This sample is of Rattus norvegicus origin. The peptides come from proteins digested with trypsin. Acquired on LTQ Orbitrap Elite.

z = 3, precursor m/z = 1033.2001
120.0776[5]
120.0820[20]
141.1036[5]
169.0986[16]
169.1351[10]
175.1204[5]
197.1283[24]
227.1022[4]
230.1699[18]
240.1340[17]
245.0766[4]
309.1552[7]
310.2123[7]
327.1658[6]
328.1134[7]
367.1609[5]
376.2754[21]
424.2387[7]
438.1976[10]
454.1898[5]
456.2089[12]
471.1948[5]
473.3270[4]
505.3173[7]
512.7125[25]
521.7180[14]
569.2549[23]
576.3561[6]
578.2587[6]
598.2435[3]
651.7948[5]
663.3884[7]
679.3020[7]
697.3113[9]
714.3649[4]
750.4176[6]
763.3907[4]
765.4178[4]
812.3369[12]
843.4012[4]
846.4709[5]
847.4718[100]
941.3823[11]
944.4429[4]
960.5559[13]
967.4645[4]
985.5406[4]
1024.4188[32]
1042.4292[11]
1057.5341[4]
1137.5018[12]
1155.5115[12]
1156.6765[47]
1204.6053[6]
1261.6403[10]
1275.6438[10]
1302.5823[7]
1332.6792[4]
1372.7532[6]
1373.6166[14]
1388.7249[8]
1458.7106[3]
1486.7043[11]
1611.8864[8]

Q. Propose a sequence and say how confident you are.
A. {"[+229.1629]-GS[+79.9663]GSVDETLFALPAASEPVIPSSAEK[+229.1629]": "95%"}

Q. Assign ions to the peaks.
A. {"120.08": "immonium F", "141.10": "int. PA-CO", "169.10": "int. PA", "169.14": "int. PV-CO", "197.13": "int. PV", "227.10": "int. EP", "230.17": "tag ion", "240.13": "int. PAA", "245.08": "int. DE", "310.21": "int. PVI", "327.17": "int. PAAS", "376.28": "y1+", "424.24": "y6++", "454.19": "b2+", "456.21": "int. PAASE", "505.32": "y2+", "576.36": "y3+", "598.24": "b4+", "663.39": "y4+", "679.30": "b5-H2O+", "697.31": "b5+", "714.36": "b6-H3PO4+", "750.42": "y5+", "812.34": "b6+", "843.40": "b7-H3PO4+", "847.47": "y6+", "941.38": "b7+", "944.44": "b8-H3PO4+", "960.56": "y7+", "1024.42": "b8-H2O+", "1042.43": "b8+", "1057.53": "b9-H3PO4+", "1137.50": "b9-H2O+", "1155.51": "b9+", "1156.68": "y9+", "1204.61": "b10-H3PO4+", "1275.64": "b11-H3PO4+", "1302.58": "b10+", "1372.75": "y11+", "1373.62": "b11+", "1388.72": "b12-H3PO4+", "1458.71": "a12+", "1486.70": "b12+", "1611.89": "y14+"}